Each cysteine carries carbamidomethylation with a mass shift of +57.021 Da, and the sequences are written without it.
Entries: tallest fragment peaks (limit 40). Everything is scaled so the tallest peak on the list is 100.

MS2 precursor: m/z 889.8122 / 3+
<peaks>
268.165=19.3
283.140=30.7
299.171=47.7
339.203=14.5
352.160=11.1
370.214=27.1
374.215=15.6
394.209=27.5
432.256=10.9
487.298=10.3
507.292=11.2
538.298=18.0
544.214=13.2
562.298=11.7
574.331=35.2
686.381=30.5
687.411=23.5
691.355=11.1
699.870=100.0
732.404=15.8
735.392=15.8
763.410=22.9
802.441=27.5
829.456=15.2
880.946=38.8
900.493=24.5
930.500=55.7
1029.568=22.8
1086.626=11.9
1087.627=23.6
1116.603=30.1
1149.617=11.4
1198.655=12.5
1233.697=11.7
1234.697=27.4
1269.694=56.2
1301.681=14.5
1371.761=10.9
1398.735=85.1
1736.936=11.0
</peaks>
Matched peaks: 374.215 y3 +QAR; 487.298 y4 +L; 574.331 y5 +S; 687.411 y6 +I; 802.441 y7 +D; 930.500 y8 +Q; 1029.568 y9 +V; 1116.603 y10 +S; 1301.681 y12 +GQ; 1398.735 y13 +P; 699.870 y13^2+; 735.392 y14^2+ +A; 1736.936 y17 +PVA; 1149.617 y23^2+; 299.171 b3 +AQV; 538.298 b6 +APA; 763.410 b8 +PQ; 1198.655 b13; 1269.694 b14 +A; 691.355 y13-NH3^2+; 268.165 int. VAP; 283.140 int. PGQ; 339.203 int. VAPA; 394.209 int. PAPQ; 507.292 int. PAPVAA; 562.298 int. PAPQPA
Proposed sequence: AQVAPAPQPAPVAAPGQSVQDISLQAR [firm]
Monoisotopic mass: 2666.4140 Da
Error: +0.3 ppm
Matched intensity: 73%
Source protein: oxoglutarate dehydrogenase (succinyl-transferring) (sucA, Q1CZK3)
Taxon: Myxococcus xanthus
Likely interfering peptide: NYEHFNTQVLVASVR, 2+, precursor 888.96. Ions: 432.256 y4; 544.214 b4; 1086.626 y10; 1233.697 y11

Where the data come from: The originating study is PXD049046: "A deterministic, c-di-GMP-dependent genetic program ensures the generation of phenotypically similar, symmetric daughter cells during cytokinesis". Derived from Myxococcus xanthus. Sample conditions: material: cells; treatment: biotin 100 µM and cephalexin 35 µg/ml; time: 4 h; medium: 1% CTT liquid medium; extract: streptavidin enrichment of biotinylated proteins, on-bead tryptic digest. Proteins were proteolysed with trypsin. The peptide ions were fragmented by HCD; the mass spectrometer was Orbitrap Exploris 480.